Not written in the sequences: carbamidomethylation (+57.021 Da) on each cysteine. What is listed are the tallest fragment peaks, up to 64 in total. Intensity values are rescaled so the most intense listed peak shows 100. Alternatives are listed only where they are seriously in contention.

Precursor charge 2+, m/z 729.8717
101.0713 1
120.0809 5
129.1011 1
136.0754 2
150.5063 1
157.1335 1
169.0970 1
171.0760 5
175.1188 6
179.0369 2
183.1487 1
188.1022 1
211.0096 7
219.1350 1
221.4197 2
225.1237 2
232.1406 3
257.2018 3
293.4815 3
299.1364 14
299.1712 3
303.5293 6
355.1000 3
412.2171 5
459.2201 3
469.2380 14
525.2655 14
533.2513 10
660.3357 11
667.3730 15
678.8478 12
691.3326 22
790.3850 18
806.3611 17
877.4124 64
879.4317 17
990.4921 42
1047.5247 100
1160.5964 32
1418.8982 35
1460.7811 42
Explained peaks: y1 175.1188, y2 232.1406, y7 790.3850, y8 877.4124, y9 990.4921, y10 1047.5247, y11 1160.5964, b2 171.0760, b3 299.1364, b4 412.2171, b5 469.2380, QLG internal 299.1712, immonium Q 101.0713
Hits:
* (fo)-AAQLGLSVACVEGR (0.85)
PTMs: formylation on the N-terminus; Formula: C60H103N19O21S; Cleavages seen: 8 of 13; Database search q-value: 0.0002; From protein: Dihydrolipoyl dehydrogenase (CHLRE_18g749847v5, A8J1T4); Protein positions: 56-69; Species: Chlamydomonas reinhardtii; Measured neutral mass: 1457.729 Da; Order not fixed by the main ion series: A1-A2, V8-E12

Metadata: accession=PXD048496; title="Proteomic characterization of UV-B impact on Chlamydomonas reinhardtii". The specimen is from Chlamydomonas reinhardtii. Protein cleavage by trypsin. Note that the instrument was Q Exactive HF.